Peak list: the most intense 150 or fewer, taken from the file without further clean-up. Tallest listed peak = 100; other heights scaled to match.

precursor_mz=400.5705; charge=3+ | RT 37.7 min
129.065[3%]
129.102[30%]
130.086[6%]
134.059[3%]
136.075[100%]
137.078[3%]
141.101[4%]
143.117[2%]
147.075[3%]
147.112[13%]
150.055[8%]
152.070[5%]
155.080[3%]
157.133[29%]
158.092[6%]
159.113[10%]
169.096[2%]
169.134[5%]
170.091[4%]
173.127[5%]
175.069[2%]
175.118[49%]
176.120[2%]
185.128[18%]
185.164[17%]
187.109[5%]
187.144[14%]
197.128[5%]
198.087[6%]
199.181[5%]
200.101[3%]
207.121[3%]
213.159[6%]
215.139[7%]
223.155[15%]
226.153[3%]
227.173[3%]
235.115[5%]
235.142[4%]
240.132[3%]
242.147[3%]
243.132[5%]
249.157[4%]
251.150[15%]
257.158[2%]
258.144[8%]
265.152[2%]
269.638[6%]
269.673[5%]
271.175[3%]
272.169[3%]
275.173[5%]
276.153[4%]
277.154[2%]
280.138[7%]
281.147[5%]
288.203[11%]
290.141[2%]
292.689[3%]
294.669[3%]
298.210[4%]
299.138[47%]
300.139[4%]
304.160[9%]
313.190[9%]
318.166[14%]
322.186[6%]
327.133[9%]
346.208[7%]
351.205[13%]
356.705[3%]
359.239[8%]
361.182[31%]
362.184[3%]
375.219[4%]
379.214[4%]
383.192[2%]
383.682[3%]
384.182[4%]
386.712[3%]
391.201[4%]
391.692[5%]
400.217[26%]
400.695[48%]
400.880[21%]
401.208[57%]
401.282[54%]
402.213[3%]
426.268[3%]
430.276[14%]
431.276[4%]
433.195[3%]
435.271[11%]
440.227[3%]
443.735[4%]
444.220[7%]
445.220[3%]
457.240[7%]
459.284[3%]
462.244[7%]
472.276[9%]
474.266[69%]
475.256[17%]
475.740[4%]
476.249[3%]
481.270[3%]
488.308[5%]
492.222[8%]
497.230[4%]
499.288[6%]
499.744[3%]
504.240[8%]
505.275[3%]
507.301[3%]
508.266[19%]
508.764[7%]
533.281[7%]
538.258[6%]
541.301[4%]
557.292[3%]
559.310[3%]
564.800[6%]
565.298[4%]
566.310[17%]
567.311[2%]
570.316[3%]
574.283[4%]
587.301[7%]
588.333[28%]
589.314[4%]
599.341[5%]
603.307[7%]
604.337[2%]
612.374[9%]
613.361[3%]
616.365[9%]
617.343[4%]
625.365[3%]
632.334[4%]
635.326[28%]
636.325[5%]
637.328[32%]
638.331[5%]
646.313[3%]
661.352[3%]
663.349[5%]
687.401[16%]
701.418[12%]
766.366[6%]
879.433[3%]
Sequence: SVKPSILEAQK, fairly high
PTMs: none
Chemical formula: C53H94N14O17
Share of listed intensity explained: 12%
Bonds covered: 7 of 10
Species: Cricetulus griseus
Neutral mass: 1198.690 Da
Stretches of unproven order: S1-V2, K3-S5
Fragment annotation: y1 (147.11), y2 (275.17), y3 (346.21), y4 (475.26), y5 (588.33), y5++ (294.67), y6 (701.42), y9++ (507.30), b2 (187.11), b5 (499.29), b6 (612.37), y1-H2O (129.10), y1-NH3 (130.09), y2-NH3 (258.14), y4-H2O (457.24), y5-H2O (570.32), b2-H2O (169.10), b5-H2O (481.27), a2 (159.11)

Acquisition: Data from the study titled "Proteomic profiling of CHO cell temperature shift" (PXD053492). Sample source (organism): Cricetulus griseus. Sample conditions: strain: CHO-K1 (monoclonal antibody producing); material: cells; medium: SFM-II; treatment: 37 °C (no shift). The peptides result from digestion with trypsin. MS instrument: Orbitrap Eclipse | fragmentation: HCD.